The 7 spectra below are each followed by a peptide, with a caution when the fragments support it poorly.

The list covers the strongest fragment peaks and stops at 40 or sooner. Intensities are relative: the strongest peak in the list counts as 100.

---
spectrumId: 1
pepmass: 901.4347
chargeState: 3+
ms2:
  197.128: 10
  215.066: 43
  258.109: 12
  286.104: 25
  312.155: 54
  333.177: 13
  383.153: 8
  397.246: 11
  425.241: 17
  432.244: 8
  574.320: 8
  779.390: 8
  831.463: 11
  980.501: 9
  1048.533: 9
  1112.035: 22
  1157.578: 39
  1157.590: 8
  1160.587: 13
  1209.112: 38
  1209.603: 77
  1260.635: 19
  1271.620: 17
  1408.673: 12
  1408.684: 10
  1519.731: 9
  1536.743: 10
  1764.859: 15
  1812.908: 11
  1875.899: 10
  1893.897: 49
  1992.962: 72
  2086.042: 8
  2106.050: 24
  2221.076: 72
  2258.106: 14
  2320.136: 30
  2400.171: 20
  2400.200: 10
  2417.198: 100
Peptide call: [Formyl]-DAAPVDIVEEVQHNPNDKEAAVGEK, favoured
What each peak is: internal PV = 197.128 | b2 = 215.066 | a3 = 258.109 | b3 = 286.104 | internal PVD = 312.155 | y3 = 333.177 | b4 = 383.153 | internal PVDI = 425.241 | y4 = 432.244 | y6 = 574.320 | y8 = 831.463 | y11 = 1157.578 | y22++ = 1209.112 | y12 = 1271.620 | y13 = 1408.684 | y14 = 1536.743 | y16 = 1764.859 | y17-H2O = 1875.899 | y17 = 1893.897 | y18 = 1992.962 | y19 = 2106.050 | y20 = 2221.076 | y21 = 2320.136 | y22-NH3 = 2400.171 | y22 = 2417.198

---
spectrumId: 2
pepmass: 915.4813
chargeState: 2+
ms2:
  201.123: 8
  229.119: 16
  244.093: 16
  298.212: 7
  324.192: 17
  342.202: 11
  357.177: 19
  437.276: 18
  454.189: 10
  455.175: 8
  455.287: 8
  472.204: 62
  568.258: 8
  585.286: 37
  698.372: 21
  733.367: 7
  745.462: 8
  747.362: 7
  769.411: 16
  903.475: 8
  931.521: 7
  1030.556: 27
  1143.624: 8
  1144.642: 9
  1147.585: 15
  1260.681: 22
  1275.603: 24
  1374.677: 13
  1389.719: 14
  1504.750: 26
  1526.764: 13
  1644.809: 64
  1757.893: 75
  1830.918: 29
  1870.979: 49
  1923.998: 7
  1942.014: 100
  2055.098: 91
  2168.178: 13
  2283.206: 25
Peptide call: ELEVDVIGLLESDLQR as its M+2 isotope, uncertain; or ELVEDVIGLLESDLQR as its M+2 isotope, outside chance
What each peak is (best match): b5-H2O = 568.258 | y6 = 747.362 | y9 = 1030.556 | y10 = 1143.624

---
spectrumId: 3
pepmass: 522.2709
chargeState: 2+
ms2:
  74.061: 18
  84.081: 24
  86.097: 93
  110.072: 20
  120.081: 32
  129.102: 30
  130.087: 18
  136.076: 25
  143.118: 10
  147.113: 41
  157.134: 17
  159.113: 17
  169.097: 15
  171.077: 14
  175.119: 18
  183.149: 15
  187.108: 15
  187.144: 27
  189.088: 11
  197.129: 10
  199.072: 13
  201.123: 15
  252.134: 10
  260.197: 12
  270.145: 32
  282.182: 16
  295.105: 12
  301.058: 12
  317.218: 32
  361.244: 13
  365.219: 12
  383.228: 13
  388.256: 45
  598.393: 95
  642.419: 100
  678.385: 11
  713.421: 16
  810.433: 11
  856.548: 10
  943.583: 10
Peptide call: [Formyl]-STNDPIAGLK, probable
What each peak is: imm. T = 74.061 | imm. K-NH3 = 84.081 | imm. L/I = 86.097 | y1-H2O = 129.102 | y1-NH3 = 130.087 | y1 = 147.113 | a2 = 189.088 | b2-H2O = 199.072 | y2 = 260.197 | internal PIA = 282.182 | y3 = 317.218 | y4 = 388.256 | y6 = 598.393 | y7 = 713.421 | y8-NH3 = 810.433

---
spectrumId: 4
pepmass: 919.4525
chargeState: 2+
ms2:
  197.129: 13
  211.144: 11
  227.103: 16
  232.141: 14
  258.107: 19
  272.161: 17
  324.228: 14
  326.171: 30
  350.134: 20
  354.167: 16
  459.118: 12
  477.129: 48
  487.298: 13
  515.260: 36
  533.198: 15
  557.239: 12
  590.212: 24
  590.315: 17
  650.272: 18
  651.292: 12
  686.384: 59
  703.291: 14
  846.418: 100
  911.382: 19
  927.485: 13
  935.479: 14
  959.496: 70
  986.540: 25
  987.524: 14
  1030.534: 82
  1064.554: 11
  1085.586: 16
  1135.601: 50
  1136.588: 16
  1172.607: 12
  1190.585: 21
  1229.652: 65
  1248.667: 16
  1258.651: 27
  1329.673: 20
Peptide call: [Formyl]-M[Oxidation]GEDLIADFVISEVQK, outside chance
What each peak is: b4-H2O = 459.118 | b4 = 477.129 | b5 = 590.212 | y5 = 590.315 | y6-NH3 = 686.384 | b6 = 703.291 | y9 = 1064.554 | y10 = 1135.601 | y11 = 1248.667

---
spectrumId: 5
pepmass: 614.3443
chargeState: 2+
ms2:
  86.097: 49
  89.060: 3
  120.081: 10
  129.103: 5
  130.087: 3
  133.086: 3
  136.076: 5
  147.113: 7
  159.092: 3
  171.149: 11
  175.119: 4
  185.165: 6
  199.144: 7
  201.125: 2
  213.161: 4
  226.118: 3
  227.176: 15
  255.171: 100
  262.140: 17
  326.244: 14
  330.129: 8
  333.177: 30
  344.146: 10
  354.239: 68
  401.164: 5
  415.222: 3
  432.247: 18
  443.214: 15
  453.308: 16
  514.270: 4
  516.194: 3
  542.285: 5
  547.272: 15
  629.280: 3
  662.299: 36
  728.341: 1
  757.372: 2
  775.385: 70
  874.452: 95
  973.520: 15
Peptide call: [Formyl]-LLVVLDDVADK, probable
What each peak is: imm. L/I = 86.097 | y1-H2O = 129.103 | y1-NH3 = 130.087 | y1 = 147.113 | internal VV-CO = 171.149 | internal LV-CO = 185.165 | internal VV = 199.144 | internal LV = 213.161 | a2 = 227.176 | b2 = 255.171 | y2 = 262.140 | a3 = 326.244 | internal DDV = 330.129 | y3 = 333.177 | internal LDD = 344.146 | b3 = 354.239 | internal DDVA = 401.164 | y4-NH3 = 415.222 | y4 = 432.247 | internal VLDD = 443.214 | b4 = 453.308 | y5 = 547.272 | y6 = 662.299 | y7-H2O = 757.372 | y7 = 775.385 | y8 = 874.452 | y9 = 973.520

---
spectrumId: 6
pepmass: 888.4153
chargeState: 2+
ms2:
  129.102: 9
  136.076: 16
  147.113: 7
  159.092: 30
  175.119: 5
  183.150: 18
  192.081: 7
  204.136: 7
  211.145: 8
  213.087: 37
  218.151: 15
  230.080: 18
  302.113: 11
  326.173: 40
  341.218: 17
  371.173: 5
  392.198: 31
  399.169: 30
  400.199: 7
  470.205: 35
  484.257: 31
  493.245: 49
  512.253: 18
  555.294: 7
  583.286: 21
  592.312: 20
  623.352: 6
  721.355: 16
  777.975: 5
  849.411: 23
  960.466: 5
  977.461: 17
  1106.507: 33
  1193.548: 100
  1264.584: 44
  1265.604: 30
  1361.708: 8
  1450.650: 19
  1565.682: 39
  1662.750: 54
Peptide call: LPDWASEQQEVTC[Propionamide]AK, probable
What each peak is: y1-H2O = 129.102 | y1 = 147.113 | imm. W = 159.092 | a2 = 183.150 | b2 = 211.145 | internal PD = 213.087 | y2 = 218.151 | internal DW = 302.113 | b3 = 326.173 | y3 = 392.198 | internal PDW = 399.169 | internal PDWA = 470.205 | a4 = 484.257 | y4 = 493.245 | b4 = 512.253 | a5 = 555.294 | b5 = 583.286 | y5 = 592.312 | y6 = 721.355 | y7 = 849.411 | y8 = 977.461 | y9 = 1106.507 | y10 = 1193.548 | y11 = 1264.584 | b11-H2O = 1265.604 | y12 = 1450.650 | y13 = 1565.682 | y14 = 1662.750

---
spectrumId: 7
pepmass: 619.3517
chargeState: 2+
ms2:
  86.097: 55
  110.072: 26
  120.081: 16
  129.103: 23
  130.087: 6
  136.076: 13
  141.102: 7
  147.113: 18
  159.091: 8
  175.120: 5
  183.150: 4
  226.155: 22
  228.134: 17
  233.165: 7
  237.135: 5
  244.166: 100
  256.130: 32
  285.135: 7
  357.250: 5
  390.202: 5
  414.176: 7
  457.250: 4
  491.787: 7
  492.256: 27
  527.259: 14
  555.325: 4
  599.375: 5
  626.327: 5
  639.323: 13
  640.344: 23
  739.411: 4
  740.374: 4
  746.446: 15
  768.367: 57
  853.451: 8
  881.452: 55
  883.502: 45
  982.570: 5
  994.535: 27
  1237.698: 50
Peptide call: [Formyl]-GGIVHFEILPK, favoured
What each peak is: imm. L/I = 86.097 | imm. H = 110.072 | imm. F = 120.081 | y1-H2O = 129.103 | y1-NH3 = 130.087 | y1 = 147.113 | y2-H2O = 226.155 | a3 = 228.134 | internal VH = 237.135 | y2 = 244.166 | b3 = 256.130 | internal HF = 285.135 | y3 = 357.250 | internal FEI = 390.202 | internal HFE = 414.176 | y8++ = 491.787 | b5 = 492.256 | internal HFEI = 527.259 | y5 = 599.375 | b6 = 639.323 | a7 = 740.374 | y6 = 746.446 | b7 = 768.367 | a8 = 853.451 | b8 = 881.452 | y7 = 883.502 | y8 = 982.570 | b9 = 994.535 | parent = 1237.698

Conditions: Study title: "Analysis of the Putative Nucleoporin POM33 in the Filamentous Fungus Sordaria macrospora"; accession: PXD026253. The sample was obtained from Sordaria macrospora. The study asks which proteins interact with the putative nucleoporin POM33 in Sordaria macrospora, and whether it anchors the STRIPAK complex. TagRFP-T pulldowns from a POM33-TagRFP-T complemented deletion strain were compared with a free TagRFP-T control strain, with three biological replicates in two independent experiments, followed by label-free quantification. Protease used: trypsin. Instrument = Q Exactive HF. These are deconvoluted peaks, so an ion of higher charge, the precursor included, can appear at its 1+ m/z.